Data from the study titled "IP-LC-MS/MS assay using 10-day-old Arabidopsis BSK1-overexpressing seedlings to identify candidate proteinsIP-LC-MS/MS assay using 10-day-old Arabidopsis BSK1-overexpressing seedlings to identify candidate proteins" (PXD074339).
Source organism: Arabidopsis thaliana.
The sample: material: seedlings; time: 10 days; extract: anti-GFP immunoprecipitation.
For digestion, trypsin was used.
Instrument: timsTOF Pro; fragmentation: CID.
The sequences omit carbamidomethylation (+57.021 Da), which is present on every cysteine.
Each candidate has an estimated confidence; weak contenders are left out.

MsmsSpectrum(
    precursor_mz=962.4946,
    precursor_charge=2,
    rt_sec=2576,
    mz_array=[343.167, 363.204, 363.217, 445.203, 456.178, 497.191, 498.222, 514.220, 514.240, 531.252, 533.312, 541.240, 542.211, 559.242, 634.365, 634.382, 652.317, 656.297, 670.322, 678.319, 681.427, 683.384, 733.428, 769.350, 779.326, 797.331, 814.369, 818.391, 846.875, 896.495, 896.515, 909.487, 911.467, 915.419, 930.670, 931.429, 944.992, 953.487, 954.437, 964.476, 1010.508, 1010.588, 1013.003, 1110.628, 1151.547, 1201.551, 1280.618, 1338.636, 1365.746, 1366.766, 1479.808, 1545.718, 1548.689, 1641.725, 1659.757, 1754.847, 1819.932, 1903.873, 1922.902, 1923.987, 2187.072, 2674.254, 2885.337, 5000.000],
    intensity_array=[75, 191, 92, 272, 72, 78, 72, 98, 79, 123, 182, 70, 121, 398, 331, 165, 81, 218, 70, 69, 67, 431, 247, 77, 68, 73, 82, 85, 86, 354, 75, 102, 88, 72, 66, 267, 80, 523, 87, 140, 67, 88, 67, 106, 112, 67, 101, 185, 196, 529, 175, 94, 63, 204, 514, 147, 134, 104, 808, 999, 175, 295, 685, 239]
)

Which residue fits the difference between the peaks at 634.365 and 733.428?
The gap is 99.063, which matches valine (V), residue mass 99.068.

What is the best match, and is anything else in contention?
SEVENPGTTLYVTGLSTR
Probability: 99%

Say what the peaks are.
343.167 = internal-VEN, 363.204 = y3+, 445.203 = b4+, 531.252 = a5+, 533.312 = y5+, 542.211 = b5-NH3+, 559.242 = b5+, 634.365 = y6+, 656.297 = b6+, 683.384 = y13++, 733.428 = y7+, 814.369 = b8+, 896.495 = y8+, 915.419 = b9+, 953.487 = precursor-H2O++, 1110.628 = y10+, 1365.746 = y13+, 1479.808 = y14+, 1819.932 = y17-NH3+, 1923.987 = precursor+

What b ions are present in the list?
b4, b5, b6, b8 and b9.

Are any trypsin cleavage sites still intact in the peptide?
No missed cleavages.

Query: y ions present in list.
y3, y5, y6, y7, y8, y10, y13 and y14.

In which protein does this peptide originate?
(thale cress) hypothetical protein (AT9943_LOCUS17619, A0A7G2F675), residues 65 to 82 (other genes whose proteins hold it: 3).